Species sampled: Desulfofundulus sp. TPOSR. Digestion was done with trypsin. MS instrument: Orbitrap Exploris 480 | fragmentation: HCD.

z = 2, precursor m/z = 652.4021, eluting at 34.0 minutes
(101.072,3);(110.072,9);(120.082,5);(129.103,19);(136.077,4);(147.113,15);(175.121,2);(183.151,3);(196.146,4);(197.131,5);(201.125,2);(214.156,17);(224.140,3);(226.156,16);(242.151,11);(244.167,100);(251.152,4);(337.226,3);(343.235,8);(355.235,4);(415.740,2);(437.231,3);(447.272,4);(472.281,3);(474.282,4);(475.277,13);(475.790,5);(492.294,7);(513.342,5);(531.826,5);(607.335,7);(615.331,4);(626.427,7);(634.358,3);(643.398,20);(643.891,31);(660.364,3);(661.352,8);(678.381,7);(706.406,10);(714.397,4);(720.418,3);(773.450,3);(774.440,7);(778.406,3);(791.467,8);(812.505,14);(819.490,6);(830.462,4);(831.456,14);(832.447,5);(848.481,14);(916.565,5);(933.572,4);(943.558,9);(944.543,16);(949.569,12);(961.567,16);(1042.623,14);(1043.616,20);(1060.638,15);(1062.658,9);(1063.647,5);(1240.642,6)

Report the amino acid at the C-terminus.
K, that is, lysine.

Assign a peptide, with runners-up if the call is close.
QILHWLGIVPK - 0.99

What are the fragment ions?
a1+	101.072
immonium H	110.072
y1-H2O+	129.103
y1+	147.113
internal VP	197.131
a2+	214.156
b2-H2O+	224.140
y2-H2O+	226.156
b2+	242.151
y2+	244.167
internal LH	251.152
b3-H2O+	337.226
y3+	343.235
b3+	355.235
b7-H2O++	415.740
internal LHW	437.231
b8-H2O++	472.281
b4-H2O+	474.282
b4+	492.294
y5+	513.342
y9++	531.826
y6+	626.427
precursor-H2O++	643.398
precursor-NH3++	643.891
b5-H2O+	660.364
b5-NH3+	661.352
b5+	678.381
b6-H2O+	773.450
b6-NH3+	774.440
b6+	791.467
y7+	812.505
b7-H2O+	830.462
b7-NH3+	831.456
b7+	848.481
a8+	933.572
b8-H2O+	943.558
b8-NH3+	944.543
y8+	949.569
b8+	961.567
b9-H2O+	1042.623
b9-NH3+	1043.616
b9+	1060.638
y9+	1062.658

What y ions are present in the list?
y1, y2, y3, y5, y6, y7, y8 and y9.